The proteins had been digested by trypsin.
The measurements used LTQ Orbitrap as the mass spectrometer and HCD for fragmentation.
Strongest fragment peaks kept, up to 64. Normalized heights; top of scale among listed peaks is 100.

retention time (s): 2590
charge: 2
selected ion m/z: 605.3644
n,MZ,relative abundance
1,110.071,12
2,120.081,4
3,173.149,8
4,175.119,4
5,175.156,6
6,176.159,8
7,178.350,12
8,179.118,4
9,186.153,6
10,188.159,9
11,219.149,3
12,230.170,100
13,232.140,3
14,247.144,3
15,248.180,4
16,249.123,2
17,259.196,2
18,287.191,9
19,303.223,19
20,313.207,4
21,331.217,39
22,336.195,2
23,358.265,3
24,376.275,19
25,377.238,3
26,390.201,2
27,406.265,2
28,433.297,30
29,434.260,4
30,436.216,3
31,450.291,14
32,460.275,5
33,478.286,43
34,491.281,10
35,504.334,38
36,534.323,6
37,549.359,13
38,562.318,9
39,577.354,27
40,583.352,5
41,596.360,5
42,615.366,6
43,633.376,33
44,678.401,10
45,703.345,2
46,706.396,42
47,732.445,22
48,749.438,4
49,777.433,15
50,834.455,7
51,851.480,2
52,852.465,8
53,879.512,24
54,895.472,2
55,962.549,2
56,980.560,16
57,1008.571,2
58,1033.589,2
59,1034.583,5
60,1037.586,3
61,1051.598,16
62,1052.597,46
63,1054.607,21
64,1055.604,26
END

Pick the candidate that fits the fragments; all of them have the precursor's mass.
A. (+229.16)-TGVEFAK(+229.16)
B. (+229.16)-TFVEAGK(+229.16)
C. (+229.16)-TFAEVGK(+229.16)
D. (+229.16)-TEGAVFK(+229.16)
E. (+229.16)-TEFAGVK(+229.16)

Option B.

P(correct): 99%
Ions assigned:
- Imm-F, 120.081
- int(FV-28), 219.149
- cleaved tag, 230.170
- int(FV), 247.144
- a1, 303.223
- b1, 331.217
- y1-18, 358.265
- y1, 376.275
- y2, 433.297
- a2, 450.291
- b2-18, 460.275
- b2, 478.286
- y3, 504.334
- a3, 549.359
- b3, 577.354
- prec-18^2, 596.360
- y4-18, 615.366
- y4, 633.376
- a4, 678.401
- b4, 706.396
- y5, 732.445
- a5, 749.438
- b5, 777.433
- b6, 834.455
- y6, 879.512